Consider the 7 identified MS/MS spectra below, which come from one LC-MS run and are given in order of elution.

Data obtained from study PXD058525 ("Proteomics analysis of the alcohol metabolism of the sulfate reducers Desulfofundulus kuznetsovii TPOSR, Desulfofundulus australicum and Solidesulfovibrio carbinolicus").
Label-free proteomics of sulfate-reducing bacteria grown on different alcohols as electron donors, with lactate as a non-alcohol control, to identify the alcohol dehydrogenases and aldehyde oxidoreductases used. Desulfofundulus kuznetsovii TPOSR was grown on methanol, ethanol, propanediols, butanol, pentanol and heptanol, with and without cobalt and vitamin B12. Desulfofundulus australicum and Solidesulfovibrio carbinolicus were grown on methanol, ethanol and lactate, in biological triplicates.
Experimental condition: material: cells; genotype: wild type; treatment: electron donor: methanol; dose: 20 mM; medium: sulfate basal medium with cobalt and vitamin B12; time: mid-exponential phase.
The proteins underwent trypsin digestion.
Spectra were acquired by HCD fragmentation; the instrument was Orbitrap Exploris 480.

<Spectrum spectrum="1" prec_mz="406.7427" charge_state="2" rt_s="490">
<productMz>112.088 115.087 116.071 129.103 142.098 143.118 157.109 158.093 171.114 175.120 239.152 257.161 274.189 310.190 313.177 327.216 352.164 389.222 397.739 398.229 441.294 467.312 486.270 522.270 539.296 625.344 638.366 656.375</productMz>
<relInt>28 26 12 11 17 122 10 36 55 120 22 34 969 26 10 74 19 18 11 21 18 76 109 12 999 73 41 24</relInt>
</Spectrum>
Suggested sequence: AVRPDVR, very strong
Marked peaks:
  112.088 imm. R-NH3
  143.118 a2
  157.109 y1-H2O
  158.093 y1-NH3
  171.114 b2
  175.120 y1
  257.161 y2-NH3
  274.189 y2
  310.190 b3-NH3
  313.177 y5-NH3^2
  327.216 b3
  397.739 parent-H2O^2
  398.229 parent-NH3^2
  486.270 y4
  522.270 b5-NH3
  539.296 b5
  625.344 y5-NH3
  638.366 b6

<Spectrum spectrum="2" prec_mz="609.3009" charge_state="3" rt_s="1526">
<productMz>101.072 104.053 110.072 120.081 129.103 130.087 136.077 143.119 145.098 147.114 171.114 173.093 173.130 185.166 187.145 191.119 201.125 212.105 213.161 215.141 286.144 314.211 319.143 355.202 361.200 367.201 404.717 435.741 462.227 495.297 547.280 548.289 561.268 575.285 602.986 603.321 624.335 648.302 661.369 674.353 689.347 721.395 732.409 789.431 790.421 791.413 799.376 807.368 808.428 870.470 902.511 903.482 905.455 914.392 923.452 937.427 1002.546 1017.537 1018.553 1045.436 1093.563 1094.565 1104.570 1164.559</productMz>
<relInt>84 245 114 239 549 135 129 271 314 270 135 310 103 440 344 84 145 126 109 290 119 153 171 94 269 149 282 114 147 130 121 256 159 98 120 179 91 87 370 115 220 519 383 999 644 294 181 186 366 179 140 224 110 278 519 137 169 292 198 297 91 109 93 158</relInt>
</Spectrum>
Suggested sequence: VINGFMVQGGGMDKNMK, strong
Marked peaks:
  101.072 imm. Q
  104.053 imm. M
  120.081 imm. F
  129.103 y1-H2O
  130.087 y1-NH3
  147.114 y1
  185.166 a2
  213.161 b2
  367.201 b4-NH3
  648.302 y12^2
  807.368 y15^2
  937.427 y9
  1164.559 y11
Likely co-fragmented peptide: IRDYLAGLDSPEKGYK, 3+, precursor 608.99. Ions: y4 495.297, b4 548.289, y5 624.335, b5 661.369, y6 721.395, b6 732.409, b7 789.431, y7 808.428, b8 902.511, y8 923.452, b9 1017.537, y10 1093.563, b10 1104.570

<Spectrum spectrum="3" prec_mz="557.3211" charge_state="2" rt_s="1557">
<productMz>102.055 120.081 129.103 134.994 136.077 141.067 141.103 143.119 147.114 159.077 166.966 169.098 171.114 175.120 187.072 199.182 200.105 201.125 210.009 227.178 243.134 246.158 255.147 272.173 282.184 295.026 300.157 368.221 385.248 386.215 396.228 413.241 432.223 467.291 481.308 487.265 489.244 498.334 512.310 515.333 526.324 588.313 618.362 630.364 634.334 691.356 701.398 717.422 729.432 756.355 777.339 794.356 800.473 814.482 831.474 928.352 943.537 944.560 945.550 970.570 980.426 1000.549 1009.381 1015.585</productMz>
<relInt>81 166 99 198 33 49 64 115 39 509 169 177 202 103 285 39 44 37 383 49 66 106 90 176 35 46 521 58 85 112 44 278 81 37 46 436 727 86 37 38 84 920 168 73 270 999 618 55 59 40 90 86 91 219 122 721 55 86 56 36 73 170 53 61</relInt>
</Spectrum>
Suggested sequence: LGELLVGGEAR, very strong
Marked peaks:
  102.055 imm. E
  143.119 a2
  171.114 b2
  175.120 y1
  246.158 y2
  300.157 b3
  385.248 a4
  413.241 b4
  432.223 y4
  489.244 y5
  498.334 a5
  526.324 b5
  588.313 y6
  701.398 y7
  814.482 y8
  1000.549 y10

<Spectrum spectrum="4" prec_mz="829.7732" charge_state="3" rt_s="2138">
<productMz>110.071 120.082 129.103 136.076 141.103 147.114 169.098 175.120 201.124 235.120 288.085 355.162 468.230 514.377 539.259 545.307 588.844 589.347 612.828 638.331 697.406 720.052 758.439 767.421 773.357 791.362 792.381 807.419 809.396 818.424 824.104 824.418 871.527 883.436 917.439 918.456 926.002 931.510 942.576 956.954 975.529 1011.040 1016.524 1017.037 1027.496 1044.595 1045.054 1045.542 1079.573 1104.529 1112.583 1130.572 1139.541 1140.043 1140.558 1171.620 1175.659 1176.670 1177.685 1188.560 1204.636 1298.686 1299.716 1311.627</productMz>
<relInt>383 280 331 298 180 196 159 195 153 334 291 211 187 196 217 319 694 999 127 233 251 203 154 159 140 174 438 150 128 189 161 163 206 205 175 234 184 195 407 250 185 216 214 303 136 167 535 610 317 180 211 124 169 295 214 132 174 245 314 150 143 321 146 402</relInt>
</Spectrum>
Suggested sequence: GATTHAVTTDALGDPHALEDILIR, strong
Marked peaks:
  110.071 imm. H
  175.120 y1
  514.377 y4
  539.259 b6
  588.844 y10^2
  589.347 y10^2 iso1
  638.331 b7
  758.439 y6
  773.357 b16^2
  824.104 parent-NH3^3
  871.527 y7
  942.576 y8
  1171.620 y22-NH3^2
  1176.670 y10
  1311.627 b14

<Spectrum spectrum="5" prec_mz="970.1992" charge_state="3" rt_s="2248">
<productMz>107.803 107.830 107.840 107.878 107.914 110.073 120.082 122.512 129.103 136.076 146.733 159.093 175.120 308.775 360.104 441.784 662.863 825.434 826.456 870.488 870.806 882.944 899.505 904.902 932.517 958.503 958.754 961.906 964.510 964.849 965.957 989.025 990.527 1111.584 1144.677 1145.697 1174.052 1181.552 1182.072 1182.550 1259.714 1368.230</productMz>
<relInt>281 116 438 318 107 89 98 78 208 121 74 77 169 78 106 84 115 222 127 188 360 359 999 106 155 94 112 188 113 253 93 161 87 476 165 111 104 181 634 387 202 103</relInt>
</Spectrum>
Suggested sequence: VAELRQEVADGRPLDDVLPETFAIVR, strong
Marked peaks:
  120.082 imm. F
  175.120 y1
  662.863 b12^2
  825.434 b15^2
  826.456 b7
  882.944 b16^2
  899.505 y16^2
  932.517 y8
  964.510 parent-NH3^3
  964.849 parent-NH3^3 iso1
  989.025 b18^2
  1111.584 b10
  1144.677 y10
  1259.714 y11

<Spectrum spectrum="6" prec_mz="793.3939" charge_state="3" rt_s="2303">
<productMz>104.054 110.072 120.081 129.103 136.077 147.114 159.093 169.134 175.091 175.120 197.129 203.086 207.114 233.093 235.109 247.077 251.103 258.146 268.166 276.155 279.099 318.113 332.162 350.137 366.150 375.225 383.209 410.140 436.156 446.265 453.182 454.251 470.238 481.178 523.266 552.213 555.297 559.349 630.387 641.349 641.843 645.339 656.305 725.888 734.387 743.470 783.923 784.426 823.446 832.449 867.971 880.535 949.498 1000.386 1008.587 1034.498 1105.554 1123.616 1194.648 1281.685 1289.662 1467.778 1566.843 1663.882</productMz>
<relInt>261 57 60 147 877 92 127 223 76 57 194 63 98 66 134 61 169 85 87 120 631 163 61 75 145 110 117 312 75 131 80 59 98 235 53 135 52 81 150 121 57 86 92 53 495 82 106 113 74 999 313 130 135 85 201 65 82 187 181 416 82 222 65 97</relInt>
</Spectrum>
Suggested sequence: YDMAYAPVWSADGAHLALAVEK, very strong
Marked peaks:
  104.054 imm. M
  110.072 imm. H
  129.103 y1-H2O
  136.077 imm. Y
  147.114 y1
  159.093 imm. W
  169.134 PV-CO internal
  175.091 MA-CO internal
  197.129 PV internal
  203.086 MA internal
  207.114 AY-CO internal
  235.109 AY internal
  247.077 DM internal
  251.103 a2
  258.146 y2-H2O
  268.166 APV internal
  276.155 y2
  279.099 b2
  318.113 DMA internal
  332.162 YAP internal
  366.150 MAY internal
  375.225 y3
  383.209 PVW internal
  410.140 b3
  446.265 y4
  453.182 a4
  454.251 APVW internal
  481.178 b4
  559.349 y5
  630.387 y6
  641.349 y13^2
  656.305 PVWSAD internal
  734.387 y14^2
  743.470 y7
  783.923 y15^2
  784.426 y15^2 iso1
  823.446 y16-H2O^2
  832.449 y16^2
  867.971 y17^2
  880.535 y8
  949.498 y18^2
  1008.587 y10
  1123.616 y11
  1194.648 y12
  1281.685 y13
  1467.778 y14
  1566.843 y15
  1663.882 y16

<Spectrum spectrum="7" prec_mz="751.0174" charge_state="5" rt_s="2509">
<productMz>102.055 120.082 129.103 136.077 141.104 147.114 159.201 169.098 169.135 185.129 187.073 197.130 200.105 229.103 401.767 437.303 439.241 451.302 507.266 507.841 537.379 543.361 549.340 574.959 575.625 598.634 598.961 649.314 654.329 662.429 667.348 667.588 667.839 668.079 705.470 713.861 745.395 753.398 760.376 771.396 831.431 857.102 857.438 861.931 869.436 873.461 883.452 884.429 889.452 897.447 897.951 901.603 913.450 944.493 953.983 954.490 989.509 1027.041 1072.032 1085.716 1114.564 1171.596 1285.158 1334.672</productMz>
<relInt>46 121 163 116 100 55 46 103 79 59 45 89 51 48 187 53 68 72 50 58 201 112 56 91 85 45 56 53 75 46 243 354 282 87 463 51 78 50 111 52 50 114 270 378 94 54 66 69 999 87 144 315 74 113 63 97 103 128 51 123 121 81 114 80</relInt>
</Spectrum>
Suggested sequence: KPVVIPAPVLAPPMISYALAPAEKGDEDKVFAAMSK, strong
Marked peaks:
  102.055 imm. E
  120.082 imm. F
  129.103 y1-H2O
  136.077 imm. Y
  141.104 PA-CO internal
  147.114 y1
  169.098 PA internal
  169.135 PV-CO internal
  185.129 LA internal
  197.130 PV internal
  229.103 PM internal
  401.767 b8^2
  439.241 PPMI internal
  451.302 b9^2
  507.266 y5
  507.841 b10^2
  537.379 b5
  543.361 b11^2
  574.959 y16^3
  598.634 y17^3
  649.314 y12^2
  654.329 y6
  705.470 b7
  753.398 y7
  857.102 y24^3
  857.438 y24^3 iso1
  861.931 y16^2
  889.452 y25^3
  897.447 y17^2
  897.951 y17^2 iso1
  901.603 b9
  953.983 y18^2
  954.490 y18^2 iso1
  989.509 y19^2
  1085.716 b11
  1114.564 y21^2
  1285.158 y24^2